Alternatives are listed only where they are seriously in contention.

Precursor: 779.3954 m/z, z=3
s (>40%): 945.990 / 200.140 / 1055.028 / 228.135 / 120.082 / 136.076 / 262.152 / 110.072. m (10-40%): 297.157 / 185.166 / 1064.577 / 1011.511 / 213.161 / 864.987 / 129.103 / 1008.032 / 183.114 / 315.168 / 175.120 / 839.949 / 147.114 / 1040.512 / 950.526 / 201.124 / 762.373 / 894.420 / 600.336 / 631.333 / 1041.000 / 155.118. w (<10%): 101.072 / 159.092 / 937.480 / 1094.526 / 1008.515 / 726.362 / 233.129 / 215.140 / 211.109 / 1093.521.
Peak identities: y16++ at 945.990, a2 at 200.140, y18++ at 1055.028, b2 at 228.135, y2 at 262.152, Imm-H at 110.072, b3-H2O at 297.157, y17++ at 1011.511, internal LS-H2O at 183.114, b3 at 315.168, y1 at 175.120, y14++ at 839.949, internal LS at 201.124, y16-NH3++ at 937.480, b2-NH3 at 211.109
Match: NLSMPDLENRLIELHSPDSR (0.90)
Modifications: none | Formula: C98H162N30O34S | Theoretical neutral mass: 2335.1590 Da | Error: +2.3 ppm | From protein: Beta-2-syntrophin (SNTB2, Q13425) | Position in protein: 256-275 | Residues the ladder does not order: N1-L2, P5-D6, L7-D18

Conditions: Species: Homo sapiens. Fragmentation technique: HCD.